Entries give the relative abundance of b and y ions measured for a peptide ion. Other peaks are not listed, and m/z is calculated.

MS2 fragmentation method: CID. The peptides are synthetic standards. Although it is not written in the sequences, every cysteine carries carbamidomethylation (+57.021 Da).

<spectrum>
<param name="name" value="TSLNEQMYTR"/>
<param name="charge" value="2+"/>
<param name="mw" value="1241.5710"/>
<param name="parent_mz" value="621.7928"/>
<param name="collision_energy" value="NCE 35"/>
<mz>175.119 189.087 276.167 302.171 414.189 416.214 439.230 471.211 527.753 545.257 570.270 571.269 673.315 698.329 804.356 827.372 941.415 967.419 1054.499 1068.467 1141.531</mz>
<intensity>0.01 0.05 0.25 0.03 0.01 0.10 0.51 0.05 1.00 0.15 0.45 0.23 0.08 0.54 0.10 0.44 0.73 0.08 0.24 0.04 0.01</intensity>
<ann>"y1" "b2" "y2" "b3" "y6++" "b4" "y3" "y7++" "y8++" "b5" "y4" "y9++" "b6" "y5" "b7" "y6" "y7" "b8" "y8" "b9" "y9"</ann>
</spectrum>

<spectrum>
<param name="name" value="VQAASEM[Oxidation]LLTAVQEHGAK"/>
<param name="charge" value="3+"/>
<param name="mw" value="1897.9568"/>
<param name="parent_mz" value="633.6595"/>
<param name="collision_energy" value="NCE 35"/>
<mz>218.150 228.134 271.140 275.171 299.171 335.169 370.208 384.704 412.230 420.222 457.241 470.746 527.288 541.273 583.830 586.283 657.348 669.331 721.869 733.319 765.385 768.400 800.904 812.904 836.422 839.437 841.414 846.403 876.933 900.451 940.485 959.487 1053.569 1060.534 1131.571 1166.653 1230.640 1358.698 1487.741</mz>
<intensity>0.01 0.09 0.01 0.01 0.04 0.01 0.01 0.01 0.01 0.01 0.01 0.01 0.01 0.01 0.01 0.01 0.02 0.01 0.03 0.01 0.08 0.03 0.24 0.01 1.00 0.02 0.01 0.01 0.01 0.03 0.02 0.01 0.01 0.01 0.01 0.01 0.01 0.01 0.01</intensity>
<ann>"y2" "b2" "y5++" "y3" "b3" "y6++" "b4" "y7++" "y4" "y8++" "b5" "y9++" "y10++" "y5" "y11++" "b6" "y12++" "y6" "y13++" "b7" "y14++" "y7" "y15++" "b15++" "y16++" "y8" "b16++" "b8" "b17++" "y17++" "y9" "b9" "y10" "b10" "b11" "y11" "b12" "b13" "b14"</ann>
</spectrum>

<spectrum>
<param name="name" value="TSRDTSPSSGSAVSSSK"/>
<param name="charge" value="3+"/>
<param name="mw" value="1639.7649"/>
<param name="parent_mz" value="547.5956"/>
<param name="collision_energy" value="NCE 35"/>
<mz>161.092 173.098 189.087 204.608 234.145 254.142 281.135 289.661 321.177 324.651 333.177 345.188 361.688 373.177 405.204 408.209 416.693 448.720 460.209 460.215 488.720 497.246 507.277 532.236 540.762 561.263 567.755 578.314 591.286 617.289 648.295 660.805 665.346 704.321 722.368 726.850 745.348 747.837 770.366 809.400 832.380 896.432 919.412 976.433 993.485 1063.465 1134.502</mz>
<intensity>0.01 0.01 0.01 0.01 0.01 0.01 0.01 0.01 0.06 0.07 0.04 0.01 0.01 0.15 0.15 0.41 0.40 0.01 0.57 0.57 0.97 0.82 0.47 0.31 0.06 0.06 0.23 0.30 0.02 0.26 1.00 0.08 0.31 0.08 0.71 0.05 0.01 0.02 0.01 0.31 0.17 0.09 0.03 0.04 0.03 0.01 0.01</intensity>
<ann>"y3++" "b3++" "b2" "y4++" "y2" "y5++" "b5++" "y6++" "y3" "b6++" "y7++" "b3" "y8++" "b7++" "y9++" "y4" "b8++" "y10++" "b9++" "b4" "b10++" "y11++" "y5" "b11++" "y12++" "b5" "b12++" "y6" "y13++" "b13++" "b6" "b14++" "y7" "b15++" "y8" "y15++" "b7" "b16++" "y16++" "y9" "b8" "y10" "b9" "b10" "y11" "b11" "b12"</ann>
</spectrum>

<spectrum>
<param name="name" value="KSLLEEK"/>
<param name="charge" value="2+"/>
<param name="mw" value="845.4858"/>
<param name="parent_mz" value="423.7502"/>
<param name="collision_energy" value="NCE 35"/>
<mz>147.113 216.134 276.155 286.176 316.187 329.218 350.697 359.703 405.198 442.302 518.282 571.345 631.366 700.388 718.398</mz>
<intensity>0.27 0.03 0.04 0.02 0.01 0.04 0.48 1.00 0.07 0.04 0.02 0.27 0.01 0.14 0.13</intensity>
<ann>"y1" "b2" "y2" "b5++" "y5++" "b3" "b6++" "y6++" "y3" "b4" "y4" "b5" "y5" "b6" "y6"</ann>
</spectrum>

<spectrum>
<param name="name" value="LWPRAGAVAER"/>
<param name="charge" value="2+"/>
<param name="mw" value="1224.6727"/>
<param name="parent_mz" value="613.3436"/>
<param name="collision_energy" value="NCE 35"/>
<mz>175.119 273.156 300.171 304.162 337.185 341.195 375.199 376.714 397.223 415.236 426.248 463.762 474.267 526.288 545.304 553.325 556.802 602.326 624.362 673.363 681.383 752.420 829.464 851.489 922.526 926.517 1051.568 1112.596</mz>
<intensity>0.12 0.03 0.20 0.03 0.01 0.02 0.04 0.01 0.01 0.02 0.02 1.00 0.08 0.04 0.03 0.14 0.40 0.18 0.05 0.47 0.03 0.19 0.01 0.18 0.16 0.09 0.99 0.01</intensity>
<ann>"y1" "y5++" "b2" "y2" "y7++" "b6++" "y3" "b7++" "b3" "y8++" "b8++" "y9++" "y4" "b10++" "y5" "b4" "y10++" "y6" "b5" "y7" "b6" "b7" "y8" "b8" "b9" "y9" "b10" "y10"</ann>
</spectrum>

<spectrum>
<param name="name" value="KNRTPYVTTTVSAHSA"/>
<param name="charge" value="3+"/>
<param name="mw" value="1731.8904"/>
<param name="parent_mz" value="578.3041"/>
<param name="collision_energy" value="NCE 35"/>
<mz>177.087 193.095 200.127 243.145 286.145 299.177 314.146 380.709 385.183 387.193 399.246 430.243 472.215 480.767 487.251 500.294 531.291 568.783 571.283 581.814 597.347 617.309 631.349 672.331 674.865 710.383 760.410 773.379 778.913 802.905 822.429 859.478 874.427 960.526 973.495 1061.574 1136.558 1162.621 1233.611 1261.690 1419.759</mz>
<intensity>0.03 0.01 0.03 0.03 0.04 0.03 0.11 0.11 0.09 0.11 0.07 0.64 0.45 0.34 0.17 0.12 0.34 1.00 0.21 0.03 0.07 0.11 0.28 0.40 0.14 0.43 0.12 0.42 0.26 0.59 0.35 0.32 0.25 0.03 0.06 0.01 0.01 0.01 0.01 0.01 0.01</intensity>
<ann>"y2" "y4++" "b3++" "b2" "y6++" "b5++" "y3" "b6++" "y4" "y8++" "b3" "b7++" "y5" "b8++" "y10++" "b4" "b9++" "y11++" "y6" "b10++" "b5" "y12++" "b11++" "y7" "b12++" "b13++" "b6" "y8" "b14++" "y15++" "b15++" "b7" "y9" "b8" "y10" "b9" "y11" "b10" "y12" "b11" "b13"</ann>
</spectrum>